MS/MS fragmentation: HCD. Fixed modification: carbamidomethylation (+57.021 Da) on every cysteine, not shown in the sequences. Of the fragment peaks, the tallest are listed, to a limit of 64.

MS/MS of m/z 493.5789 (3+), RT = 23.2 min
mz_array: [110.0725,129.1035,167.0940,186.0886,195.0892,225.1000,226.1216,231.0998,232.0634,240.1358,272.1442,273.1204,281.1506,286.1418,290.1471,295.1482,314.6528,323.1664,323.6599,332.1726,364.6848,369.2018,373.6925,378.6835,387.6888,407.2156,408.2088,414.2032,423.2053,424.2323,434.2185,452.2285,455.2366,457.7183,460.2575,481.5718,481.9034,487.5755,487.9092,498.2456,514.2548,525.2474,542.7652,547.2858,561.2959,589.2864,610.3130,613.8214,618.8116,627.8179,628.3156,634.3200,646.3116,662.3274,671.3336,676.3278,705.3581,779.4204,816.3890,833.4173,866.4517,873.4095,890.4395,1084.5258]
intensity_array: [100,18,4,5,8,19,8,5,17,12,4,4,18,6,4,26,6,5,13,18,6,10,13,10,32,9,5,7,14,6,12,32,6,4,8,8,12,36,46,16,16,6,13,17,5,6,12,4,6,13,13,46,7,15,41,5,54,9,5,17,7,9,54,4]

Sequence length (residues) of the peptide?
Peptide length = 15 residues.

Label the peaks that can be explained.
m/z 290.1471: y2
m/z 460.2575: y4
m/z 547.2858: y5
m/z 634.3200: y6
m/z 705.3581: y7
m/z 833.4173: y8
m/z 890.4395: y9
m/z 514.2548: y10++
m/z 1084.5258: y11
m/z 542.7652: y11++
m/z 627.8179: y13++
m/z 671.3336: y14++
m/z 225.1000: b2
m/z 452.2285: b5
m/z 589.2864: b6
m/z 295.1482: b6++
m/z 646.3116: b7
m/z 323.6599: b7++
m/z 387.6888: b8++
m/z 423.2053: b9++
m/z 273.1204: y2-NH3
m/z 816.3890: y8-NH3
m/z 408.2088: y8-H2O++
m/z 873.4095: y9-NH3
m/z 618.8116: y13-H2O++
m/z 662.3274: y14-H2O++
m/z 434.2185: b5-H2O
m/z 286.1418: b6-H2O++
m/z 314.6528: b7-H2O++
m/z 378.6835: b8-H2O++
m/z 414.2032: b9-H2O++
m/z 457.7183: b10-H2O++
m/z 424.2323: a5
m/z 561.2959: a6
m/z 487.5755: precursor-H2O+++
m/z 167.0940: internal GH-CO
m/z 186.0886: internal GQ
m/z 195.0892: internal GH
m/z 110.0725: Imm-H
m/z 487.9092: precursor-H2O+++ M+1
m/z 628.3156: y13++ M+1

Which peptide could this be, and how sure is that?
HSGIGHGQASSAVRD [very strong, 99%]

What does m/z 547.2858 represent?
The identity of the m/z 547.2858 peak is y5: the last 5 residues (SAVRD), charge 1+.

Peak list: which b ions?
b2, b5, b6, b7, b8 and b9.

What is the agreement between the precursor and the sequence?
The calculated m/z comes out at 493.5747, for an error of +8.6 ppm.